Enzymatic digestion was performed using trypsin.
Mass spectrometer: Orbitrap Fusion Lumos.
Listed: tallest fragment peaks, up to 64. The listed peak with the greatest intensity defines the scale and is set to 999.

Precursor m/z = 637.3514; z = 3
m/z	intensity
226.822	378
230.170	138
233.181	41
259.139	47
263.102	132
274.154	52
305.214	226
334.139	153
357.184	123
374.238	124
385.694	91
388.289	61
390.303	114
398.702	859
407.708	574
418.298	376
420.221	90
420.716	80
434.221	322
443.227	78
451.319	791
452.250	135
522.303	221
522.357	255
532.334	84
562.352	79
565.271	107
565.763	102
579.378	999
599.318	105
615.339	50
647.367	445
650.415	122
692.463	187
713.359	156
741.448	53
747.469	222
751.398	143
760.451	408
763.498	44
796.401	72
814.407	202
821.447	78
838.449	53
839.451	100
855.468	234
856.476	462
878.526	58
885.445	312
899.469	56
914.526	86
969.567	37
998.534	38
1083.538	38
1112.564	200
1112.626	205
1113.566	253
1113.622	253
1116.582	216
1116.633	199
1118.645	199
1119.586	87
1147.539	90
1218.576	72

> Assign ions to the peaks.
{"451.319": "y1 +K[TMTpro]", "522.357": "y2 +A", "579.378": "y3 +G", "692.463": "y4 +L", "763.498": "y5 +A", "878.526": "y6 +D", "452.250": "b1 +[TMTpro]-M[Oxidation]", "599.318": "b2 +F", "713.359": "b3 +N", "814.407": "b4 +T", "885.445": "b5 +A", "1147.539": "b7 +FD", "1218.576": "b8 +A", "562.352": "y3-NH3", "796.401": "b4-H2O", "821.447": "b5-CH4SO", "1083.538": "b7-CH4SO", "334.139": "int AFD", "305.214": "cleaved tag"}

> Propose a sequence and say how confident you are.
[TMTpro]-M[Oxidation]FNTAFDALGAK[TMTpro], probability 99%
Probable co-eluting peptide: [TMTpro]-NLDLPGFTPAQK[TMTpro] [z=3] - b3 647.367, y3 650.415, y4 747.469, b4 760.451, b6 914.526